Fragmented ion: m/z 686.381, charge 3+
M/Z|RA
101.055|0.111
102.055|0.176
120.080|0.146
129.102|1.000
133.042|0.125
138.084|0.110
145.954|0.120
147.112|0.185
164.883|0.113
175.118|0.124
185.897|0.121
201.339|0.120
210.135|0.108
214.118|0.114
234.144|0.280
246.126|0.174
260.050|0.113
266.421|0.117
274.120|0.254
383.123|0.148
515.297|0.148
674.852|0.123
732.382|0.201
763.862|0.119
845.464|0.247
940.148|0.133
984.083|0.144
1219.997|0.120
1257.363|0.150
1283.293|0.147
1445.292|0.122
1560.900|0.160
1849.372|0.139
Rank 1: KLC(+57.02)IPEKTEILAVNVDSK
Probability: 0.90
Mods: carbamidomethylation on C3
Elemental formula: C90H157N23O29S
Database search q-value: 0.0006
Neutral mass: 2056.121 Da
Stretches of unproven order: K1-I4, P5-I10, A12-D16
Fragment matches: 129.10 [y1-H2O], 234.14 [y2], 845.46 [y8], 732.38 [y7], 147.11 [y1], 102.06 [immonium E], 515.30 [b4], 133.04 [immonium C(cam)]

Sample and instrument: Sample organism: Homo sapiens. The sample: strain: HEK293T; material: cells, streptavidin pull-down of biotinylated proteins; treatment: biotin; dose: 500 µM biotin; time: 0.5 h biotin labelling; medium: DMEM with 10% fetal bovine serum. Cleaved with trypsin. Run on LTQ Orbitrap Velos, fragmented with HCD.